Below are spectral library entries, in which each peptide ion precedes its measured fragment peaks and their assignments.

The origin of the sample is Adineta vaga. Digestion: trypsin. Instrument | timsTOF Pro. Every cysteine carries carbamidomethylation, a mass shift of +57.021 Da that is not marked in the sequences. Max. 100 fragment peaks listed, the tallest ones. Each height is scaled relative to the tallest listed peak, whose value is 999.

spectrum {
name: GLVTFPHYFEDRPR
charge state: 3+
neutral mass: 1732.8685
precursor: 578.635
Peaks
1) 373.848 | 51
2) 406.204 | 36
3) 419.205 | 136
4) 428.227 | 45
5) 428.276 | 66 [y(3)]
6) 446.750 | 50
7) 502.229 | 31
8) 517.280 | 31
9) 519.254 | 31
10) 524.292 | 36
11) 532.223 | 35
12) 536.308 | 32
13) 543.298 | 37 [y(4)]
14) 548.247 | 98 [int(FEDR)]
15) 549.251 | 234
16) 552.259 | 45
17) 560.276 | 59 [y(8)++]
18) 561.303 | 54
19) 565.784 | 82
20) 566.285 | 116
21) 587.791 | 53
22) 591.843 | 70
23) 595.807 | 32
24) 599.782 | 54 [y(9)-H2O++]
25) 604.317 | 46
26) 609.866 | 41
27) 611.343 | 125
28) 613.347 | 93
29) 618.317 | 61
30) 627.831 | 59
31) 629.338 | 42
32) 633.330 | 36
33) 645.837 | 44
34) 661.331 | 416
35) 663.309 | 29
36) 664.346 | 45
37) 671.329 | 39
38) 678.344 | 46
39) 678.359 | 106
40) 682.330 | 189 [y(10)++]
41) 710.411 | 43
42) 711.416 | 102
43) 713.865 | 32
44) 724.852 | 54
45) 733.330 | 28
46) 774.407 | 41
47) 774.879 | 36
48) 789.427 | 314
49) 819.417 | 82 [y(6)]
50) 821.442 | 38
51) 826.381 | 35
52) 839.448 | 231
53) 857.448 | 48
54) 889.470 | 36
55) 922.414 | 28
56) 923.496 | 40
57) 940.499 | 302
58) 965.457 | 43 [y(7)-NH3]
59) 977.494 | 32
60) 982.472 | 54 [y(7)]
61) 1020.522 | 69
62) 1090.582 | 67
63) 1119.539 | 154 [y(8)]
64) 1119.591 | 43
65) 1126.528 | 31
66) 1130.559 | 199
67) 1136.574 | 38
68) 1142.614 | 115
69) 1155.548 | 29
70) 1182.601 | 28
71) 1198.558 | 140 [y(9)-H2O]
72) 1203.634 | 41
73) 1216.589 | 964 [y(9)]
74) 1242.641 | 49
75) 1266.672 | 143
76) 1271.645 | 74
77) 1290.662 | 90
78) 1307.664 | 60
79) 1308.645 | 71
80) 1363.653 | 345 [y(10)]
81) 1436.709 | 36
82) 1441.742 | 42
83) 1443.750 | 69
84) 1446.697 | 88 [y(11)-H2O]
85) 1452.721 | 82
86) 1464.706 | 999 [y(11)]
87) 1471.741 | 33
88) 1543.762 | 42
89) 1545.766 | 84 [y(12)-H2O]
90) 1555.824 | 42
91) 1563.769 | 633 [y(12)]
92) 1585.822 | 42
93) 1668.360 | 32
94) 1671.876 | 32
95) 1690.804 | 33
96) 1713.912 | 250
97) 1731.931 | 762
98) 2889.861 | 97
99) 2898.357 | 32
100) 4625.460 | 36
}
Confidence: 0.99